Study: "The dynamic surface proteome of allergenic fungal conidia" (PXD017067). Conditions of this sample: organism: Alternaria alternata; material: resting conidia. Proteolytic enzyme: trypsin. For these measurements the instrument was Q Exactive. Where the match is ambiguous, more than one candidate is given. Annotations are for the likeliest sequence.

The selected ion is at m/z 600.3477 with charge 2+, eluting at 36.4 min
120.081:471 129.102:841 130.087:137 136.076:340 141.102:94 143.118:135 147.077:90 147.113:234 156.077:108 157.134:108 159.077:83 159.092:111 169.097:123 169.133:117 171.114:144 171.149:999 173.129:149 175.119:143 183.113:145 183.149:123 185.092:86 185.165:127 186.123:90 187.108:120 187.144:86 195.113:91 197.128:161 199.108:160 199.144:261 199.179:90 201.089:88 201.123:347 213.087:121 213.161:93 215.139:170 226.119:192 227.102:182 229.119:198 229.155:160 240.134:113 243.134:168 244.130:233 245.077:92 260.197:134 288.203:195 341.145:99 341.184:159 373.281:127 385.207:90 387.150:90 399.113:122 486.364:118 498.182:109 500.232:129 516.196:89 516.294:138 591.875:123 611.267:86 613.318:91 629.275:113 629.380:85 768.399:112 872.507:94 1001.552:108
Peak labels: 147.113 y1 | 260.197 y2 | 373.281 y3 | 486.364 y4 | 872.507 y8 | 1001.552 y9 | 199.144 b2 | 500.232 b5 | 129.102 y1-18 | 130.087 y1-17 | 171.149 a2 | 385.207 int. GDVL | 387.150 int. DGDV
First choice: VVEDGDVLLIK [very strong, 99%]
PTMs: none
Formula: C54H94N12O18
Calculated mass: 1198.6809 Da
Mass error: -0.0 ppm
Protein match: Obg-like ATPase 1 (AA0117_g406, A0A177DR45)
Residues: 377-387
Precursor neutral mass: 1198.681 Da
Specificity: one end was not made by the enzyme
Order not shown by the fragments: D4-G5, D6-V7